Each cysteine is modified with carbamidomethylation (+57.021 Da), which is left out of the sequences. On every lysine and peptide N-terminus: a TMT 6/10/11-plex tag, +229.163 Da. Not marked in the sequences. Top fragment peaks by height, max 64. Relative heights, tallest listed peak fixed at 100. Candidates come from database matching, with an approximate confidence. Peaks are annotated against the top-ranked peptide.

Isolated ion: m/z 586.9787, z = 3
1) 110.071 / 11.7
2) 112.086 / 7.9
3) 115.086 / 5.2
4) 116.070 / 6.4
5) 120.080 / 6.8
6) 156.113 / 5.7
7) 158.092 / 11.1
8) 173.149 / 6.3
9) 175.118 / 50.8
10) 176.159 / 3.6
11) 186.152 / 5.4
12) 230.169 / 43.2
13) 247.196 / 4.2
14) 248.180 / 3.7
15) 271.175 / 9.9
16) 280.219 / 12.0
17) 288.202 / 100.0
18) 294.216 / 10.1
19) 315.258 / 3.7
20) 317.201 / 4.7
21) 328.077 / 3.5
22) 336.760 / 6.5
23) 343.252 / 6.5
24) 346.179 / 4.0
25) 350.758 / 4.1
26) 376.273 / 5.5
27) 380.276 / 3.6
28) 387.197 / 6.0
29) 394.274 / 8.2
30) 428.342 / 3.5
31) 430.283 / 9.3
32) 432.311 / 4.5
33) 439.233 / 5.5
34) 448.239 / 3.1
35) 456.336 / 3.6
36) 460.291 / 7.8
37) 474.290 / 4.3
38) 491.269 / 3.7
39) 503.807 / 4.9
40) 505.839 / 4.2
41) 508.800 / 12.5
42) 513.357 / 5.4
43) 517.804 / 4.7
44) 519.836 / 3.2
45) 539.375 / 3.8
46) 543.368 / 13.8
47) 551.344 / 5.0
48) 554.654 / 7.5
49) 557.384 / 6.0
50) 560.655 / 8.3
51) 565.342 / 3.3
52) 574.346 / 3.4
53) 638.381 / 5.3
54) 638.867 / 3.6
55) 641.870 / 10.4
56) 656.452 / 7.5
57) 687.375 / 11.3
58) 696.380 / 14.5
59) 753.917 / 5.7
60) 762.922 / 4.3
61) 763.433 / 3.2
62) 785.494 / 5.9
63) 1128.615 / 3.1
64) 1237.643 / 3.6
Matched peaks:
175.118 → y1
288.202 → y2
294.216 → b1++
350.758 → b2++
394.274 → b3++
474.290 → b4++
158.092 → y1-NH3
271.175 → y2-NH3
508.800 → b5-H3PO4++
565.342 → b6-H3PO4++
687.375 → b8-H3PO4++
112.086 → immonium R-NH3
230.169 → intact tag
Matches:
1. KLSCS[Phospho]LEDLR: 99%
Mods: phosphorylation on S5
Elemental formula: C66[13C]8H130N17[15N]2O25PS
Matched intensity: 49%
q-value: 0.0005
Source protein: Liprin-beta-2 (PPFIBP2, Q8ND30)
Position in protein: 383-392
Neutral mass: 1757.914 Da
Stretches of unproven order: S5-D8

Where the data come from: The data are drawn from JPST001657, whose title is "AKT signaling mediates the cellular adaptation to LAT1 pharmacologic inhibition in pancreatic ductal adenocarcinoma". Taxon: Homo sapiens. Cleavage enzyme: trypsin. The data come from Q Exactive.